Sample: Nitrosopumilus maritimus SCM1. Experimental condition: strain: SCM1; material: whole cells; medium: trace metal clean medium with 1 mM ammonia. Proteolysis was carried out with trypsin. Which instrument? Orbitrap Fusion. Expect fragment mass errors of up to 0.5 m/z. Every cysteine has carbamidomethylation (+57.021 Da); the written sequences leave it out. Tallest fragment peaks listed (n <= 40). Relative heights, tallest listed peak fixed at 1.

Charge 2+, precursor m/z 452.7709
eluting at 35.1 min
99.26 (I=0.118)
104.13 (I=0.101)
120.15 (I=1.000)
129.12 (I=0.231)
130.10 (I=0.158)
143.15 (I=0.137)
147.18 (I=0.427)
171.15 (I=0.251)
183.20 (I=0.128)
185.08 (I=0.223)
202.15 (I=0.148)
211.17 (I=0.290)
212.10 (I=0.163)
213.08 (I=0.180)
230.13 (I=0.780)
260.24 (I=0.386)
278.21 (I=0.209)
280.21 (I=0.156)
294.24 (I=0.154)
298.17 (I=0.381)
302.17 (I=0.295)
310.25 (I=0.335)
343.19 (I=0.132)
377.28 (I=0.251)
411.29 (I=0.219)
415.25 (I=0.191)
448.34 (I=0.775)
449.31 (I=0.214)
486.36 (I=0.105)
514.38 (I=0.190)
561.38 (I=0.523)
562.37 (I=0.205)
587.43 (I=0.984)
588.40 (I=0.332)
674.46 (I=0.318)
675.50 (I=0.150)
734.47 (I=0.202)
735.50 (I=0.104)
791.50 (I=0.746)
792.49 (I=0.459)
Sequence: IGFPLVMK
ID confidence: near certain, 99%
Runners-up: none
Precursor mass error: +2.3 ppm
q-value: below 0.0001
Source protein: 3-hydroxypropionate--CoA ligase [ADP-forming] (Nmar_1309, A9A2G6)
Protein positions: 54-61
Species: Nitrosopumilus maritimus
Assignments:
99.26 (I=0.118) ?
104.13 (I=0.101) Imm-M
120.15 (I=1.000) Imm-F
129.12 (I=0.231) y1-18
130.10 (I=0.158) ?
143.15 (I=0.137) a2
147.18 (I=0.427) y1
171.15 (I=0.251) b2
183.20 (I=0.128) ?
185.08 (I=0.223) ?
202.15 (I=0.148) ?
211.17 (I=0.290) ?
212.10 (I=0.163) ?
213.08 (I=0.180) ?
230.13 (I=0.780) ?
260.24 (I=0.386) y2-18
278.21 (I=0.209) y2
280.21 (I=0.156) ?
294.24 (I=0.154) y5(2+)
298.17 (I=0.381) ?
302.17 (I=0.295) ?
310.25 (I=0.335) ?
343.19 (I=0.132) ?
377.28 (I=0.251) y3
411.29 (I=0.219) ?
415.25 (I=0.191) b4
448.34 (I=0.775) ?
449.31 (I=0.214) ?
486.36 (I=0.105) ?
514.38 (I=0.190) ?
561.38 (I=0.523) ?
562.37 (I=0.205) ?
587.43 (I=0.984) y5
588.40 (I=0.332) y5 M+1
674.46 (I=0.318) ?
675.50 (I=0.150) ?
734.47 (I=0.202) y6
735.50 (I=0.104) y6 M+1
791.50 (I=0.746) y7
792.49 (I=0.459) y7 M+1